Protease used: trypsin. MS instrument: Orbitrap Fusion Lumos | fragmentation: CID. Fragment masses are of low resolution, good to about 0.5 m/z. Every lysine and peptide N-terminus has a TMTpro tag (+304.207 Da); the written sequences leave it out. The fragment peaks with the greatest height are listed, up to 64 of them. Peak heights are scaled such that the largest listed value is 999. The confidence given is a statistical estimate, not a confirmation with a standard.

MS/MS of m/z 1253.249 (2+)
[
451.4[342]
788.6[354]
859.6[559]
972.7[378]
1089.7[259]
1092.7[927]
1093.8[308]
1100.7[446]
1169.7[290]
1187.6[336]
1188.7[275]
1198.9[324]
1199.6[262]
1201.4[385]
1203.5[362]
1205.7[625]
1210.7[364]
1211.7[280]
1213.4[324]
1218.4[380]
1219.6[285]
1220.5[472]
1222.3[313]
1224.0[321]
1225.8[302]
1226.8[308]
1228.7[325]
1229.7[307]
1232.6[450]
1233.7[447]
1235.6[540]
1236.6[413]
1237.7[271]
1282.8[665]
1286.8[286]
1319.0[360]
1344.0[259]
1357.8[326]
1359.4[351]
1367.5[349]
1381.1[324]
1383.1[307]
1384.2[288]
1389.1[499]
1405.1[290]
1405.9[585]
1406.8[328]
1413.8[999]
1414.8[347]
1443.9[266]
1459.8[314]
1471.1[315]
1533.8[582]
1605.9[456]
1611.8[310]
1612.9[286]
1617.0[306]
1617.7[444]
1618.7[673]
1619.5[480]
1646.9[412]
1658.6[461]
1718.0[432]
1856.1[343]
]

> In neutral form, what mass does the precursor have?
2504.483 Da = 2 × (m/z − 1.00728).

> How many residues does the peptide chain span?
The peptide is 18 residues long.

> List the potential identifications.
VEAALALQSLISNQIQAK
Chance of being right: 99%

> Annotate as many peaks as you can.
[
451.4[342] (y1)
788.6[354] (b5)
859.6[559] (b6)
972.7[378] (b7)
1089.7[259] (unknown)
1092.7[927] (y7)
1093.8[308] (y7 isotope)
1100.7[446] (b8)
1169.7[290] (b9-H2O)
1187.6[336] (b9)
1188.7[275] (unknown)
1198.9[324] (unknown)
1199.6[262] (unknown)
1201.4[385] (unknown)
1203.5[362] (unknown)
1205.7[625] (y8)
1210.7[364] (unknown)
1211.7[280] (unknown)
1213.4[324] (unknown)
1218.4[380] (unknown)
1219.6[285] (unknown)
1220.5[472] (unknown)
1222.3[313] (unknown)
1224.0[321] (unknown)
1225.8[302] (unknown)
1226.8[308] (unknown)
1228.7[325] (unknown)
1229.7[307] (unknown)
1232.6[450] (unknown)
1233.7[447] (unknown)
1235.6[540] (unknown)
1236.6[413] (unknown)
1237.7[271] (unknown)
1282.8[665] (unknown)
1286.8[286] (unknown)
1319.0[360] (y9)
1344.0[259] (unknown)
1357.8[326] (unknown)
1359.4[351] (unknown)
1367.5[349] (unknown)
1381.1[324] (unknown)
1383.1[307] (unknown)
1384.2[288] (unknown)
1389.1[499] (unknown)
1405.1[290] (unknown)
1405.9[585] (y10)
1406.8[328] (y10 isotope)
1413.8[999] (b11)
1414.8[347] (b11 isotope)
1443.9[266] (unknown)
1459.8[314] (unknown)
1471.1[315] (unknown)
1533.8[582] (y11)
1605.9[456] (unknown)
1611.8[310] (unknown)
1612.9[286] (unknown)
1617.0[306] (unknown)
1617.7[444] (unknown)
1618.7[673] (unknown)
1619.5[480] (unknown)
1646.9[412] (y12)
1658.6[461] (unknown)
1718.0[432] (y13)
1856.1[343] (b15)
]

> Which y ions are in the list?
y1, y7, y8, y9, y10, y11, y12 and y13.